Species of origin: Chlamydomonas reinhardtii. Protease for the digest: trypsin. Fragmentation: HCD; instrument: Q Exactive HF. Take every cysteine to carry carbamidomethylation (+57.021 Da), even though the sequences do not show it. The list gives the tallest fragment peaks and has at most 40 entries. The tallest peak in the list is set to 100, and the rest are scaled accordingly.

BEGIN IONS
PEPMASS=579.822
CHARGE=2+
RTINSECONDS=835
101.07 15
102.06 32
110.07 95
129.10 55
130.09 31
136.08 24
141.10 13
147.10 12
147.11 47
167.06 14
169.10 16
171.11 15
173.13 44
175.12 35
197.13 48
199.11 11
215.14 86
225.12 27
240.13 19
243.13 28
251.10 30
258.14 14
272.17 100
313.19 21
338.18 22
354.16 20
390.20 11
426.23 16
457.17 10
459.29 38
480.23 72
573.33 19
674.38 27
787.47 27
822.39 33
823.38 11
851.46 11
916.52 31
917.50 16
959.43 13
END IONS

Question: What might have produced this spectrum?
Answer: ELELTNPSKK, 99%

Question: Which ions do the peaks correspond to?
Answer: a2 at 215.14, y1-H2O at 129.10, y1 at 147.11, y4 at 459.29, a1 at 102.06, y1-NH3 at 130.09, y8 at 916.52, b2 at 243.13, y6 at 674.38, b2-H2O at 225.12, y7 at 787.47, int. PSK at 313.19, b3-H2O at 354.16, y5 at 573.33, int. LTNP at 426.23

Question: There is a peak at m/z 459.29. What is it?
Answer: m/z 459.29 = y4; the last 4 residues (PSKK), charge 1+.